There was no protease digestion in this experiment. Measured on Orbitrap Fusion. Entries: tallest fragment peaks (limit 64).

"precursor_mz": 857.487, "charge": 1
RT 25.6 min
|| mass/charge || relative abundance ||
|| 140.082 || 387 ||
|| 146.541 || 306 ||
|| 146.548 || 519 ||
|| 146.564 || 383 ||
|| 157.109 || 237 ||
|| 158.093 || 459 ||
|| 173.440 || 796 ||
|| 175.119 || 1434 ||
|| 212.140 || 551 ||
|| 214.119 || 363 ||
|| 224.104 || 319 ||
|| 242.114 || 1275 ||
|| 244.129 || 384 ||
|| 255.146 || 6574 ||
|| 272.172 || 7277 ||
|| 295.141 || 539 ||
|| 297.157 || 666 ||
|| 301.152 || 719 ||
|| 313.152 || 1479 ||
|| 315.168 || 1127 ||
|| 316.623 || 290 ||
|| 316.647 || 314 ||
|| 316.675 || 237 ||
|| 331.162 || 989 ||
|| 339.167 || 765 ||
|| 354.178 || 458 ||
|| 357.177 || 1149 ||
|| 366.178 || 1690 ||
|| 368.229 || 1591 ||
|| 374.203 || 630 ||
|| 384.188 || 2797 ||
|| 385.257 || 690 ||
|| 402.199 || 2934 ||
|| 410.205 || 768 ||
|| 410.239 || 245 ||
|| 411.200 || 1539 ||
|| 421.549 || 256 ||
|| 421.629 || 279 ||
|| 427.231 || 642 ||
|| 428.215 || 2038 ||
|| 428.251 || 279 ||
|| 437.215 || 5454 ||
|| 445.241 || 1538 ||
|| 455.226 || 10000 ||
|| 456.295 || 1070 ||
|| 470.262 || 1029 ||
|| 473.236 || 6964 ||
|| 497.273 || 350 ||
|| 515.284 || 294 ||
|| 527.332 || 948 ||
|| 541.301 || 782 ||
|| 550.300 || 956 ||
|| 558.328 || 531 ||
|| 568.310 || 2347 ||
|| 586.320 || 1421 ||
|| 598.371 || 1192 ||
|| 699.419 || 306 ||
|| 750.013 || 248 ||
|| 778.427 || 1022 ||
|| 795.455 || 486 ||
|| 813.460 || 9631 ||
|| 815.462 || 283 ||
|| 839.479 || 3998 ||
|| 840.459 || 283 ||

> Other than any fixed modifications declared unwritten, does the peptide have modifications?
The answer is no.

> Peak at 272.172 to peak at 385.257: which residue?
They sit 113.085 apart, and that matches leucine or isoleucine (L/I) (residue mass 113.084).

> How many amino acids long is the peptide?
A total of 9 residues.

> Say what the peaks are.
175.119 y1 +R
272.172 y2 +P
385.257 y3 +I
456.295 y4 +A
527.332 y5 +A
598.371 y6 +A
699.419 y7 +T
331.162 b4
402.199 b5 +A
473.236 b6 +A
586.320 b7 +I
157.109 y1-H2O
313.152 b4-H2O
384.188 b5-H2O
455.226 b6-H2O
568.310 b7-H2O
374.203 a5
445.241 a6
558.328 a7
839.479 precursor-H2O
840.459 precursor-NH3
214.119 int AAA
244.129 int TAA
315.168 int TAAA

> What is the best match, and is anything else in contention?
GTTAAAIPR (prob. 0.99)

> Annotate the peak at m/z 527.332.
What appears at m/z 527.332 is y5, namely the last 5 residues (AAIPR), charge 1+.